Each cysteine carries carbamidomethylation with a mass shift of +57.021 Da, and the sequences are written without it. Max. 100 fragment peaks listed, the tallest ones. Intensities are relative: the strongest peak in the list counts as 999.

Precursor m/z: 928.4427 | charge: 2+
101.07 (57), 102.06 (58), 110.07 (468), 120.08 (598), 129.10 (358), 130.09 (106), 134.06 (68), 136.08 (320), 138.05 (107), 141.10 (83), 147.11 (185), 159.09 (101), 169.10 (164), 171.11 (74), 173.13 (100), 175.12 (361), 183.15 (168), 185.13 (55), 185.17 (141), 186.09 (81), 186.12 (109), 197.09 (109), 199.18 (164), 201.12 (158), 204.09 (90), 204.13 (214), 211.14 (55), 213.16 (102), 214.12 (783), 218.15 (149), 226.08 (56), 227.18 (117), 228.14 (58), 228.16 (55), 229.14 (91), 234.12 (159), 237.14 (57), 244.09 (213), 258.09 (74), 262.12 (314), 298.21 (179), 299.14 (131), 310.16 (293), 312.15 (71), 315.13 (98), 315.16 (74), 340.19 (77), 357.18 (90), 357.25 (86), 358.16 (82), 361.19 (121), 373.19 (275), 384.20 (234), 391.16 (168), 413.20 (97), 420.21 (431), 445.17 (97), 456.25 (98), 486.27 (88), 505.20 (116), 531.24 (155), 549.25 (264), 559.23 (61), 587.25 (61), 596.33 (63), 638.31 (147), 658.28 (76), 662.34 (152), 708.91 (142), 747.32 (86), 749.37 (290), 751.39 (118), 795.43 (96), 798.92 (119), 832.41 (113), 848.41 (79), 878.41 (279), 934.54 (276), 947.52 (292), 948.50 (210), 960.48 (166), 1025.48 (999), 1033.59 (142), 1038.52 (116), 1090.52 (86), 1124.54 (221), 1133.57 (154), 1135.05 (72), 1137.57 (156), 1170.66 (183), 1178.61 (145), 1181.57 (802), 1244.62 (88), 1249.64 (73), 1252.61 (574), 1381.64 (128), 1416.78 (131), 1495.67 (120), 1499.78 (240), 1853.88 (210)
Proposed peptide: VNFNEAGVFESIESEGK
Chance of being right: 99%
Modifications: none; Chemical formula: C81H122N20O30; Precursor error: +3.9 ppm; Bonds covered: 14 of 16; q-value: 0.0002; From protein: Rab GDP dissociation inhibitor (Tb03.48K5.180, Q582R7); Residues: 257-273; Species: Trypanosoma brucei; Observed mass: 1854.871 Da; Stretches of unproven order: V1-N2, S14-E15
Labelled peaks: E immonium at 102.06; F immonium at 120.08; y1-H2O at 129.10; y1-NH3 at 130.09; y1 at 147.11; a2 at 186.12; b2-NH3 at 197.09; y2 at 204.13; b2 at 214.12; internal AGV at 228.14; internal NEA at 315.13; y3-H2O at 315.16; internal EAGV at 357.18; b3 at 361.19; internal FNE at 391.16; y4 at 420.21; internal NFNE at 505.20; y5-H2O at 531.24; y5 at 549.25; b5-NH3 at 587.25; b6-NH3 at 658.28; y6 at 662.34; y7 at 749.37; y8 at 878.41; y9 at 1025.48; y10 at 1124.54; y11 at 1181.57; y12 at 1252.61; y13 at 1381.64

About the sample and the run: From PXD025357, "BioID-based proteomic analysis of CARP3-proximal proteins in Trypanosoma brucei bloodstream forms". Organism: Trypanosoma brucei. Sample conditions: material: cells; time: bloodstream form. Cleaved with trypsin. Data were collected on Q Exactive. Multiply charged fragments may be listed at their singly charged m/z, since the data were charge-deconvoluted.